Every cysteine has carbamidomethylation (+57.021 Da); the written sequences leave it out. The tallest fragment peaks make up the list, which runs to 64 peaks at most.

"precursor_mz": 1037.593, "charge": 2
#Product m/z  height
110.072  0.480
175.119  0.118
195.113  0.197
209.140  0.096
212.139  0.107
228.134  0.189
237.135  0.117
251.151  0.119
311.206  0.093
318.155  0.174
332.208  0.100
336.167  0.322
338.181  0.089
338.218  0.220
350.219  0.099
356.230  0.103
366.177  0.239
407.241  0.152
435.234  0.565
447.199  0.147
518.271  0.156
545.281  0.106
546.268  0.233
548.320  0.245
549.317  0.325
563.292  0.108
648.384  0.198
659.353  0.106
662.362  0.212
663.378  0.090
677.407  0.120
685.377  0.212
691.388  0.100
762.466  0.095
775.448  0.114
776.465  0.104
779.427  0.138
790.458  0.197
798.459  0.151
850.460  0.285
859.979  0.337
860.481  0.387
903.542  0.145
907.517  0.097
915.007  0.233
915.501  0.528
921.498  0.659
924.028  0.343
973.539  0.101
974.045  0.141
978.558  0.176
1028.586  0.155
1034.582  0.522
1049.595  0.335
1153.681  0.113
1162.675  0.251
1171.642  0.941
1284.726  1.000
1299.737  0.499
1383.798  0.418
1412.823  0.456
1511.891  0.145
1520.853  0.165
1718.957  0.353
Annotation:
| m/z | ion |
|---|---|
| 175.119 | y1 +R |
| 549.317 | y5 |
| 648.384 | y6 +V |
| 779.427 | y7 +M |
| 850.460 | y8 +A |
| 921.498 | y9 +A |
| 1034.582 | y10 +L |
| 1171.642 | y11 +H |
| 1284.726 | y12 +I |
| 1383.798 | y13 +V |
| 1520.853 | y14 +H |
| 1718.957 | y16 +PT |
| 859.979 | y16 2+ |
| 973.539 | y18 2+ +VQ |
| 356.230 | b3 +KVQ |
| 691.388 | b6 +PTH |
| 790.458 | b7 +V |
| 903.542 | b8 +I |
| 1153.681 | b10 +HL |
| 915.007 | y17-H2O 2+ |
| 915.501 | y17-NH3 2+ |
| 338.218 | b3-H2O |
| 762.466 | a7 |
| 1028.586 | precursor-H2O 2+ |
| 209.140 | int(HV-CO) |
| 228.134 | int(VQ) |
| 237.135 | int(HV) |
| 251.151 | int(IH) |
| 318.155 | int(PTH-H2O) |
| 336.167 | int(PTH) |
| 338.181 | int(THV) |
| 350.219 | int(HVI) |
| 435.234 | int(PTHV) |
| 548.320 | int(PTHVI) |
| 685.377 | int(PTHVIH) |
| 110.072 | immonium H |
| 860.481 | y16 2+ iso1 |
| 974.045 | y18 2+ iso1 |
Peptide candidates: {"KVQPTHVIHLAAMVGGLFR": "near certain"}
Chemical formula: C95H156N28O22S | Bonds covered: 13 of 18 | Protein match: GDP-L-fucose synthase (GFUS, Q13630) | Position in protein: 60-78 | Residues whose order the peaks leave open: V2-Q3, P4-T5, G15-F18

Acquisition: Derived from Homo sapiens. The fragmentation method was HCD.